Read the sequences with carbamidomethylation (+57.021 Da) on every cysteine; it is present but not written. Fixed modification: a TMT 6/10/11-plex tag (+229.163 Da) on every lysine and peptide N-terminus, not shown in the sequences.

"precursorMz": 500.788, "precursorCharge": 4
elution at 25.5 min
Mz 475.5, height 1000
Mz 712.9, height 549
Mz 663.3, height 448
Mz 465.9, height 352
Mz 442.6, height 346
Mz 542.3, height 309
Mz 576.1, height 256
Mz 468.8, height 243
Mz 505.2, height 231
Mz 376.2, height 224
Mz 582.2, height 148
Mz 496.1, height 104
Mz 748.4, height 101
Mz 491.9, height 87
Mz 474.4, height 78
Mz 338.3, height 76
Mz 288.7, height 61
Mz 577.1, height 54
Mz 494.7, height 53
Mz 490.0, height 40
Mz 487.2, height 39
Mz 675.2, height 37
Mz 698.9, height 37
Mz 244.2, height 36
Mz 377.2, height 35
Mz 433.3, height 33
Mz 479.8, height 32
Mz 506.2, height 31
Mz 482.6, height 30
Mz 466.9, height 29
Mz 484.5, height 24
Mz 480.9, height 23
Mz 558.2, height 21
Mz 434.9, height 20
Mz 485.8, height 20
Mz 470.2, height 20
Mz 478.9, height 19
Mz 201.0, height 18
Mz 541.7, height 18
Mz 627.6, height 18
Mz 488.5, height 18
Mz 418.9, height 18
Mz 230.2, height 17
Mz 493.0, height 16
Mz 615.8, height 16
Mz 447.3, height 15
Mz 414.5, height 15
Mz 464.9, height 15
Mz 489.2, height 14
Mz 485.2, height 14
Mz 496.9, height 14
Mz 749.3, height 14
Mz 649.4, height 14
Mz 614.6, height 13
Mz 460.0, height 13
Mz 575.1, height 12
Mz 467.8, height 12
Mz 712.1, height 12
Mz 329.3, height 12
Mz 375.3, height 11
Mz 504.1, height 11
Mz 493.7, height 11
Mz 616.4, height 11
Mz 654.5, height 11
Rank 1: RAERPETQGAVAEK
Reliability: very strong, 98%
Modified residues: only the fixed ones; Source protein: Ras and Rab interactor 1 (Rin1, Q921Q7); Protein positions: 692-705; Precursor neutral mass: 1999.123 Da
Ions assigned: 288.7 = y3++, 376.2 = y1, 377.2 = y1 M+1, 442.6 = b10+++, 465.9 = y7++, 475.5 = b11+++, 487.2 = y2-H2O, 496.1 = parent-H2O++++, 505.2 = y2, 506.2 = y2 M+1, 542.3 = b13+++, 576.1 = y3, 577.1 = y3 M+1, 663.3 = b10++, 675.2 = y4, 712.9 = b11++, 748.4 = b12++

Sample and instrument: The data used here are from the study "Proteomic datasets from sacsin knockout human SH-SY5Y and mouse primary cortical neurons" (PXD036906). Taxon: Mus musculus. Digestion protease: trypsin. Fragmentation = CID. Expect fragment mass errors of up to 0.5 m/z.